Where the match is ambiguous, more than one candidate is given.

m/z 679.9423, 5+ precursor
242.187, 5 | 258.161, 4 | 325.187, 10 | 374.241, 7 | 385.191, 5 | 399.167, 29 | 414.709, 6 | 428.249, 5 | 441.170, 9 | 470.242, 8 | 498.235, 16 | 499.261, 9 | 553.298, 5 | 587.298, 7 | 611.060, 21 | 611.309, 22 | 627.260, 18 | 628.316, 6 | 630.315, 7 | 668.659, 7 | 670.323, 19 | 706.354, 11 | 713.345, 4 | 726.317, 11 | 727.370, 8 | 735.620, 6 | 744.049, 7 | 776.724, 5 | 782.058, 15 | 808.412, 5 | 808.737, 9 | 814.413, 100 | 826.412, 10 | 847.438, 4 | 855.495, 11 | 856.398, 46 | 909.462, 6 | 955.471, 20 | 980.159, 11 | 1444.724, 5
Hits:
1) TKPMPDWVPNIIDEYRQSLDRDALTHER, 90%
Calculated monoisotopic mass: 3394.6728 Da
Mass error: +0.7 ppm
Intensity explained: 67%
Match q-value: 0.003
Order taken from the database: T1-M4, P5-D6, Y15-D20, R21-R28
Assignments:
325.19 → PNI internal
399.17 → PDW internal
498.24 → PDWV internal
499.26 → y8++
553.30 → PNIID internal
587.30 → y14+++
627.26 → PMPDW internal
630.32 → y15+++
668.66 → y16+++
670.32 → b6
706.35 → y17+++
744.05 → y18+++
782.06 → y19+++
814.41 → y20+++
847.44 → y21+++
856.40 → b7
909.46 → y22+++
955.47 → b8
980.16 → y24+++

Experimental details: Organisms in this study: Leishmania tarentolae and Trypanosoma cruzi cruzi. Protease used: trypsin. Fragment spectra were generated by HCD and measured on Q Exactive.